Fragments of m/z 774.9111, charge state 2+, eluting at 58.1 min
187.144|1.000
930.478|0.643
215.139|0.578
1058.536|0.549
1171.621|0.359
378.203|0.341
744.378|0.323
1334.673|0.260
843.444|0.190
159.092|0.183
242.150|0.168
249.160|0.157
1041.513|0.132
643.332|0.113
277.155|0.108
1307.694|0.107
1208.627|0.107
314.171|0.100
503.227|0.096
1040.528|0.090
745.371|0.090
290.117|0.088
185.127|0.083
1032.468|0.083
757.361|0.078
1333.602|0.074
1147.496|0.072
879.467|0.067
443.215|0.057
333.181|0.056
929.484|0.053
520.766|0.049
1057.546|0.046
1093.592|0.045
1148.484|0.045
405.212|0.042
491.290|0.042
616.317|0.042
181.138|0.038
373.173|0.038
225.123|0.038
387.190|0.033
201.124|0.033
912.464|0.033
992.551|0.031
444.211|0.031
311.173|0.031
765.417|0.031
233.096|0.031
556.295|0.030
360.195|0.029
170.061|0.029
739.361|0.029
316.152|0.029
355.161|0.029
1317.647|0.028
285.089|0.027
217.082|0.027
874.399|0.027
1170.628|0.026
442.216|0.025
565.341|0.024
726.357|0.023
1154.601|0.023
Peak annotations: 185.127 [y1] | 187.144 [a2] | 201.124 [VT internal] | 215.139 [b2] | 242.150 [LQ internal] | 249.160 [LY-CO internal] | 277.155 [LY internal] | 314.171 [y2] | 360.195 [b3-H2O] | 378.203 [b3] | 405.212 [YLQ internal] | 443.215 [y3] | 491.290 [b4] | 520.766 [y9-H2O^2+] | 556.295 [y4] | 643.332 [y5] | 744.378 [y6] | 843.444 [y7] | 912.464 [y8-H2O] | 930.478 [y8] | 1040.528 [y9-H2O] | 1041.513 [y9-NH3] | 1058.536 [y9] | 1154.601 [y10-NH3] | 1171.621 [y10] | 1317.647 [y11-NH3] | 1334.673 [y11]
Proposed peptide: TLYLQSVTSIEER[+10.0083]
Probability: 0.99
Other contenders: none
Mass error: +0.4 ppm | Matched intensity: 74% | Bond coverage: 11 of 12 | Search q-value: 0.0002 | Precursor neutral mass: 1547.808 Da

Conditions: The sample was obtained from Homo sapiens. Experimental condition: strain: HAP1; material: cells; dose: 5 µM; time: 4 hours; extract: diGly (ubiquitin remnant) peptide enrichment. Enzyme: trypsin. These are HCD spectra acquired on Q Exactive Plus.